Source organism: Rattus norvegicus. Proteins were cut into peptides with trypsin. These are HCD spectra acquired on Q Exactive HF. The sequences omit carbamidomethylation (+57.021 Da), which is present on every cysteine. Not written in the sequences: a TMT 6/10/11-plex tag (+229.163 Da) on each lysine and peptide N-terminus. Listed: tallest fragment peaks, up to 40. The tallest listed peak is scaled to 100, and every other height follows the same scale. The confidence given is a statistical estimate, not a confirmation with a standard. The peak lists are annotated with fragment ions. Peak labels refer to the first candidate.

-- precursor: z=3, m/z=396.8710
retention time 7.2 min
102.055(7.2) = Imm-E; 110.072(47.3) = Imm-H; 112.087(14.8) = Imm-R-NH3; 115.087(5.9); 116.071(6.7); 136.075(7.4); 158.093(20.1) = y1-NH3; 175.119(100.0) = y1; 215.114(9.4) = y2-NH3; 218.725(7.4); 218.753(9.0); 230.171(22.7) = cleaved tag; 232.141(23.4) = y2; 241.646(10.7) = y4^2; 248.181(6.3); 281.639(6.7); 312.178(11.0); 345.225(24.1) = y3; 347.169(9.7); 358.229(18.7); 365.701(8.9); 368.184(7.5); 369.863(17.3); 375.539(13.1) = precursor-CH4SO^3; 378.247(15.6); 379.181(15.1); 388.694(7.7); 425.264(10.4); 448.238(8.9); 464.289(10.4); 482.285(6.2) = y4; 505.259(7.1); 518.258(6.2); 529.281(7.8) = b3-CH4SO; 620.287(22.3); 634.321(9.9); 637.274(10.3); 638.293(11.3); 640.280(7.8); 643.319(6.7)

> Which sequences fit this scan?
SM(+15.99)ENHIGR
Assignment confidence: 95%